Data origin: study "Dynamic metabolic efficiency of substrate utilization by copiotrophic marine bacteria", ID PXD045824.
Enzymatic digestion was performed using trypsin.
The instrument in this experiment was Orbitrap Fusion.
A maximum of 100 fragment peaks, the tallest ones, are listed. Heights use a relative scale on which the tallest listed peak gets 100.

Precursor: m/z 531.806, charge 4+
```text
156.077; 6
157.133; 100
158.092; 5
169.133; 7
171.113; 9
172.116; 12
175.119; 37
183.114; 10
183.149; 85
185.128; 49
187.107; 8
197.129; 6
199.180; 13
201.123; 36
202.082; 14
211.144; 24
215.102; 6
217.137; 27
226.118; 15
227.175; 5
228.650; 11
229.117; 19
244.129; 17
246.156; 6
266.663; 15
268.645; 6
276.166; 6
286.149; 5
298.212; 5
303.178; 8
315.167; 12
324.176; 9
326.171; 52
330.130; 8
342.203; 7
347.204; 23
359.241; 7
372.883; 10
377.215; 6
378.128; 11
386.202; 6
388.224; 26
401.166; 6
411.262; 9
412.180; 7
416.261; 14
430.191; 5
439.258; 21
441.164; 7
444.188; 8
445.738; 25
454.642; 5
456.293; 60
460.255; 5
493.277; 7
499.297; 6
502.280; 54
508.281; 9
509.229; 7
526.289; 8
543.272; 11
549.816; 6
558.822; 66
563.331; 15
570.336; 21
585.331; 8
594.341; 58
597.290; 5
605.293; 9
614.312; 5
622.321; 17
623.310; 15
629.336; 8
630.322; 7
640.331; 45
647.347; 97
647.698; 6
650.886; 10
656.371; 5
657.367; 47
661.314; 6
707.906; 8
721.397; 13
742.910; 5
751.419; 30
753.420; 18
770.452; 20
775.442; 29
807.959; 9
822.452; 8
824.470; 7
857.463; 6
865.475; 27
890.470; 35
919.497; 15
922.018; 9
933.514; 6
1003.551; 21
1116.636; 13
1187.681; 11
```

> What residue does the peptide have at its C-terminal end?
It is arginine (R).

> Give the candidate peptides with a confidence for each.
{"ALPIDLSNLALLDKN(+0.98)GKATR": "high, 98%"}

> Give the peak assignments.
- a2, 157.133
- y1-NH3, 158.092
- y1, 175.119
- int. LS-H2O, 183.114
- int. LP-CO, 183.149
- b2, 185.128
- int. LL-CO, 199.180
- int. LS, 201.123
- int. SN, 202.082
- int. LP, 211.144
- int. LL, 227.175
- int. ID, 229.117
- int. DK, 244.129
- y5 2+, 266.663
- y2, 276.166
- int. LAL, 298.212
- int. LSN, 315.167
- y6 2+, 324.176
- int. PID, 326.171
- int. IDL, 342.203
- y3, 347.204
- y10 3+, 372.883
- int. SNLA, 386.202
- y7 2+, 388.224
- int. DLSN, 430.191
- int. LPID, 439.258
- y8 2+, 445.738
- y9-H2O 2+, 493.277
- y9 2+, 502.280
- int. PIDLS, 526.289
- y10-H2O 2+, 549.816
- y10 2+, 558.822
- y11-H2O 2+, 585.331
- y11 2+, 594.341
- y6-H2O, 629.336
- y6-NH3, 630.322
- int. PIDLSN, 640.331
- y6, 647.347
- y12 2+, 650.886
- y13 2+, 707.906
- y14-NH3 2+, 742.910
- y14 2+, 751.419
- y7, 775.442
- y15 2+, 807.959
- y16 2+, 865.475
- y8, 890.470
- y17 2+, 922.018
- y9, 1003.551
- y10, 1116.636
- y11, 1187.681